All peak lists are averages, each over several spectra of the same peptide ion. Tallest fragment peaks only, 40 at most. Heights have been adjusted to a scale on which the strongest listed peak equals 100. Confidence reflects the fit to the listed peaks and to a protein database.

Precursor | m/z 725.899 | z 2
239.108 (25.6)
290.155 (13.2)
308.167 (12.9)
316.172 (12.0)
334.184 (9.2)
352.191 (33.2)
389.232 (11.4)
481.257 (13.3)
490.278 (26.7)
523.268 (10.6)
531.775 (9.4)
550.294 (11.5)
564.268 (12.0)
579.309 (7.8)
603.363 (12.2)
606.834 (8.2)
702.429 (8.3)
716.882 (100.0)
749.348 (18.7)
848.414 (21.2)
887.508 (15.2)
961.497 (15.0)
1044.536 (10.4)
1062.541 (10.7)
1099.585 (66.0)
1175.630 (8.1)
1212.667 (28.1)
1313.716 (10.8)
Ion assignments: p-H2O++ = 716.882, y10 = 1099.585, b3 = 352.191, y11 = 1212.667, y4 = 490.278, b2 = 239.108, b8 = 848.414, b7 = 749.348, y8 = 887.508, b9 = 961.497, b9++ = 481.257, y5 = 603.363, b5 = 564.268, y10++ = 550.294, y3 = 389.232, y12 = 1313.716, b10 = 1062.541, b10-NH3++ = 523.268, b10-H2O = 1044.536, b10++ = 531.775, b3-H2O = 334.184, y6 = 702.429, y11++ = 606.834, b11 = 1175.630, b11-H2O++ = 579.309
Possible sequences: {"HTLPDGQVITIEK": 0.99}
Modified residues: none
Elemental formula: C64H107N17O21
Order taken from the database: P4-D5, G6-Q7, E12-K13

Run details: The sample under study is from Zea mays. Fragmentation type: CID.